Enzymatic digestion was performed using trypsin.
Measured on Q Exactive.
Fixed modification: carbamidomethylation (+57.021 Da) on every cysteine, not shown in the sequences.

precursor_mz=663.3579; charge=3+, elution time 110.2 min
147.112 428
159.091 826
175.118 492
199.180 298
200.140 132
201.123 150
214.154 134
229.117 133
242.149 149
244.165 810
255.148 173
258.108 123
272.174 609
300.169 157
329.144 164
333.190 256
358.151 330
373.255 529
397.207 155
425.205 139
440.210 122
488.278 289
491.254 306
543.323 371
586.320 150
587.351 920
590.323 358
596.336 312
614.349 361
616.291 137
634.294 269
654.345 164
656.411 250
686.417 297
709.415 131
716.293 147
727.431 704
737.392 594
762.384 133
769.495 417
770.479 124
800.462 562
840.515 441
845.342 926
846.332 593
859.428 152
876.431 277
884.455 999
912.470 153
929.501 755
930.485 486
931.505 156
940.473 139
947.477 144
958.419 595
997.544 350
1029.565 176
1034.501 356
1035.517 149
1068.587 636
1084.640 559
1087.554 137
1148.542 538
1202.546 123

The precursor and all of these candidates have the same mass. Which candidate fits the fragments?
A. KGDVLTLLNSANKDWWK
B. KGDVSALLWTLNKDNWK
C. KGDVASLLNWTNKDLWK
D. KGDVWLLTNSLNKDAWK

A.

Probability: 99%
Peak labels: y1 at 147.112 | imm(W) at 159.091 | y2 at 333.190 | b6-H2O at 596.336 | b6 at 614.349 | y4-H2O at 616.291 | y4 at 634.294 | b7-H2O at 709.415 | b7 at 727.431 | y5 at 762.384 | b8 at 840.515 | y6 at 876.431 | b16-H2O^2+ at 912.470 | y16^2+ at 930.485 | y7 at 947.477 | y8 at 1034.501 | y9 at 1148.542
Apparently also in the isolation window: GHYTEGAELVENVVDVVR (3+), giving y1 at 175.118 | b3 at 358.151 | y3 at 373.255 | y4 at 488.278 | y5 at 587.351 | y6 at 686.417 | b7 at 716.293 | y7 at 800.462 | b8 at 845.342 | y8 at 929.501 | b9 at 958.419